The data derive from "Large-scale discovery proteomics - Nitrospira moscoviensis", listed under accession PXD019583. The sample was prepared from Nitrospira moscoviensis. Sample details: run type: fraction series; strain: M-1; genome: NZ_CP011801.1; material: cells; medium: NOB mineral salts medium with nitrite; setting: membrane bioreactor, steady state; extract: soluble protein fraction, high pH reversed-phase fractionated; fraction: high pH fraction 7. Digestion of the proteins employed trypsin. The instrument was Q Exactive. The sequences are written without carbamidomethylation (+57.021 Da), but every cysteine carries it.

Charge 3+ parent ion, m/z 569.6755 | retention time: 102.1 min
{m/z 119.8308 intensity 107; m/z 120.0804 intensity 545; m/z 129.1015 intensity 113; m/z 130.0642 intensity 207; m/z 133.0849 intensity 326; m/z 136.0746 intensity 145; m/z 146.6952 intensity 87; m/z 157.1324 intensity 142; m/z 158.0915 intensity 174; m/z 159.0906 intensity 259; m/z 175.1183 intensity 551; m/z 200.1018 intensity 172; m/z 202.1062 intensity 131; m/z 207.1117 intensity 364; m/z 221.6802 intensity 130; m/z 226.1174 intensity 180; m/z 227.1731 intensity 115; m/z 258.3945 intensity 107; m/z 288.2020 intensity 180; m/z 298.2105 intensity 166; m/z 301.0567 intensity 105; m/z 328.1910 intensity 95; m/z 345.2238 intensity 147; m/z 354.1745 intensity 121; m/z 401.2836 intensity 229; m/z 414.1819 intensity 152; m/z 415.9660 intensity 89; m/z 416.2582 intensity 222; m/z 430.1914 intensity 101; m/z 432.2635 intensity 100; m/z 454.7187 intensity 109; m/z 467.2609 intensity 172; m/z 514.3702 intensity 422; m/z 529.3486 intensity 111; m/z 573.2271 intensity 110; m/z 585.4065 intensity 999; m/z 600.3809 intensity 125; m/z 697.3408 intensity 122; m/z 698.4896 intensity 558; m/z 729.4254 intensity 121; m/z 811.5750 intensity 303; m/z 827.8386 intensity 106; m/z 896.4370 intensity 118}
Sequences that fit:
* GPQALTEAQLLAILLR (confidence 99%)
PTMs: none; Precursor error: -2.6 ppm; Share of listed intensity explained: 52%; Backbone bonds with an ion: 10 of 15; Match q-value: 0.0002; Species: Nitrospira moscoviensis; Observed mass: 1706.005 Da
Annotated peaks: y5 585.41, y6 698.49, y1 175.12, y4 514.37, y7 811.58, y3 401.28, internal PQ 226.12, y2 288.20, y1-NH3 158.09, internal QA 200.10, b5 467.26, internal LLA 298.21, b7 697.34, b4 354.17, b9 896.44, internal LL 227.17, internal TEAQ 430.19